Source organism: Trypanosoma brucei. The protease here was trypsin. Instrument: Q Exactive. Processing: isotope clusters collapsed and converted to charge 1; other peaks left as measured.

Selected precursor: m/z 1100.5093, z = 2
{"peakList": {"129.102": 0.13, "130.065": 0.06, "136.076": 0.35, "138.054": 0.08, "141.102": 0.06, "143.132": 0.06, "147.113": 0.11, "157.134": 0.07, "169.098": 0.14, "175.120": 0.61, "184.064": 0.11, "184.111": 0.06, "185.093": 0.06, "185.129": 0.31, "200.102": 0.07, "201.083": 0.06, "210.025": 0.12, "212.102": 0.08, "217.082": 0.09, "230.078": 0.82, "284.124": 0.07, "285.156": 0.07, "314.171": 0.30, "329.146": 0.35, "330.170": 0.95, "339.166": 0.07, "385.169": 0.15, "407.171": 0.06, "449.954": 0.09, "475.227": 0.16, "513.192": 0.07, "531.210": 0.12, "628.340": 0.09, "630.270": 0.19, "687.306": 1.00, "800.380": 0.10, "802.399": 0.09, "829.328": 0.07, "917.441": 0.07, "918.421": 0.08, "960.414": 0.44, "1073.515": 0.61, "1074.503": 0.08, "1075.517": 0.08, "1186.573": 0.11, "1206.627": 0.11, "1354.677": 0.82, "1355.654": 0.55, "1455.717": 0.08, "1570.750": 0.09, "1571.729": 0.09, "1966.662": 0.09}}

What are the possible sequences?
1) DNVSDVDTPALLC(cam)LPDNADR (confident)

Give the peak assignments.
141.102 internal-PA-CO
157.134 internal-AL-CO
169.098 internal-PA
175.120 y1
185.129 internal-AL
217.082 internal-DT
230.078 b2
329.146 b3
385.169 internal-DTPA
475.227 y4
513.192 b5-H2O
531.210 b5
630.270 b6
687.306 y6
800.380 y7
829.328 b8-NH3
960.414 y8
1073.515 y9
1186.573 y10
1354.677 y12
1455.717 y13
1570.750 y14

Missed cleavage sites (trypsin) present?
The peptide contains none.